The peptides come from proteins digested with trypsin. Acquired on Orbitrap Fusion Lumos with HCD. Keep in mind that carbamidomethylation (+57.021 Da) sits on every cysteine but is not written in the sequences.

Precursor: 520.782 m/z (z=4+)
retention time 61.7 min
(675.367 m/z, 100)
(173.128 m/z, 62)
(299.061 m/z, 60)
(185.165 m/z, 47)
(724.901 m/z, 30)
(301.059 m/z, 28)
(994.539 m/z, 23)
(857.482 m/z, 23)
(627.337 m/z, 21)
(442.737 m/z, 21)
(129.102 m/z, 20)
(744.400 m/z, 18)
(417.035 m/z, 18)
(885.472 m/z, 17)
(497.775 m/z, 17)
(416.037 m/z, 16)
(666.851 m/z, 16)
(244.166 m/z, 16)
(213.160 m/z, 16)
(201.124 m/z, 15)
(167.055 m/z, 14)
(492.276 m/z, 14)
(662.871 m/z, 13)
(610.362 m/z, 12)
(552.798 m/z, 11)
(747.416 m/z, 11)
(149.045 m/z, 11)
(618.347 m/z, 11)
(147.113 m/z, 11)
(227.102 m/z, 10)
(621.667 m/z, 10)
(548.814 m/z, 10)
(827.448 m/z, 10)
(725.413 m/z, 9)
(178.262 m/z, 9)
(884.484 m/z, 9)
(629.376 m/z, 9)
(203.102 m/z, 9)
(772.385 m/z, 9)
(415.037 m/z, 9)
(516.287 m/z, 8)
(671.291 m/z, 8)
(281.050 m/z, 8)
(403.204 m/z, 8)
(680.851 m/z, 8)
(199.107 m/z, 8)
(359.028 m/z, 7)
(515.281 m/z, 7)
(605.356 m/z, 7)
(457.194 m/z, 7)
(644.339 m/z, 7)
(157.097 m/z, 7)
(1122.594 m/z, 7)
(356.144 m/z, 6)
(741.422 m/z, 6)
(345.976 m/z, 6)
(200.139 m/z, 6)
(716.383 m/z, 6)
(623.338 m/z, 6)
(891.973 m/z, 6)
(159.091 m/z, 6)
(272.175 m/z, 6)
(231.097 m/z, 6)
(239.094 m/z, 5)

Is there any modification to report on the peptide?
The answer is no.

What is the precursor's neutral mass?
The m/z less the proton mass (1.00728), all multiplied by 4, is 2079.099 Da.

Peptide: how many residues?
Residues: 18.

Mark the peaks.
129.10 = y1-H2O, 147.11 = y1, 173.13 = a2, 201.12 = b2, 356.14 = PEE internal, 442.74 = y7++, 457.19 = PEET internal, 492.28 = y8++, 516.29 = precursor-H2O++++, 548.81 = y9++, 605.36 = y10++, 610.36 = y5, 627.34 = y16+++, 662.87 = y11++, 671.29 = PEETVD internal, 747.42 = y6, 827.45 = y14++, 884.48 = y7, 891.97 = y15++

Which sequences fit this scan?
SLPEETVDLIVHHTSFKK
Probability: 99%
Likely also present: LVNLQHLDLLNNR (3+), giving 213.16 = b2, 403.20 = y3, 629.38 = y5, 744.40 = y6, 857.48 = y7, 994.54 = y8